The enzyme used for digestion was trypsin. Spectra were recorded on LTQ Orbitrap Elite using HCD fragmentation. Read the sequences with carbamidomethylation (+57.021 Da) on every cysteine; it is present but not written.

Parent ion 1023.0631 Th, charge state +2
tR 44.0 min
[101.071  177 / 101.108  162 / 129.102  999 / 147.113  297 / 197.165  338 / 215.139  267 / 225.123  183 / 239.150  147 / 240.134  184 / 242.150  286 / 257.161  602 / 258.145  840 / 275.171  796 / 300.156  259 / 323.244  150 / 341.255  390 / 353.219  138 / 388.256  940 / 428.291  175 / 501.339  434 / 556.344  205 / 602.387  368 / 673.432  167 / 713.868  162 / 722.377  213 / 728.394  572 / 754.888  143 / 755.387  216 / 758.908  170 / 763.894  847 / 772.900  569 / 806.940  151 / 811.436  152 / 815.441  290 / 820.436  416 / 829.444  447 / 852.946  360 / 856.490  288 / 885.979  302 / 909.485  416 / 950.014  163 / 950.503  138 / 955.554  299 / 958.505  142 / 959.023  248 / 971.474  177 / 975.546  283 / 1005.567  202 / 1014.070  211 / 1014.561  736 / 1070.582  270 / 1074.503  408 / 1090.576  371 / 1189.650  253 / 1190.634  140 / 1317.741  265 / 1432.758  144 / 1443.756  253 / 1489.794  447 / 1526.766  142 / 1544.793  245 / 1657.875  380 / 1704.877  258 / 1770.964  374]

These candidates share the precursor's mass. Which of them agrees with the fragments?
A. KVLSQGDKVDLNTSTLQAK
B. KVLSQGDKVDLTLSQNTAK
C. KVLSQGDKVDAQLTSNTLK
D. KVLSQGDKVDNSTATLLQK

Pick D, KVLSQGDKVDNSTATLLQK.

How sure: very strong
Annotated peaks: y1-18 129.10 | y3 388.26 | b15-18^2 763.89 | y2-17 258.15 | y2 275.17 | precursor-17^2 1014.56 | y2-18 257.16 | b7 728.39 | b15^2 772.90 | b16^2 829.44 | y14 1489.79 | y4 501.34 | y17^2 909.49 | b16-18^2 820.44 | b3 341.26 | b16 1657.88 | b17 1770.96 | y10 1090.58 | y5 602.39 | y16^2 852.95 | b17^2 885.98 | b9 955.55 | y1 147.11 | b8 856.49 | internal LQ 242.15 | y9 975.55 | b10 1070.58 | internal TL 215.14 | y12 1317.74 | y16 1704.88 | y11 1189.65 | b14 1443.76 | y18^2 959.02 | b15 1544.79 | b14^2 722.38 | precursor-18^2 1014.07 | b5 556.34 | immonium Q 101.07 | b4 428.29 | y6 673.43 | b18^2 950.01 | a1 101.11 | b14-17^2 713.87 | b3-18 323.24 | y13 1432.76 | b15-18 1526.77 | y18-17^2 950.50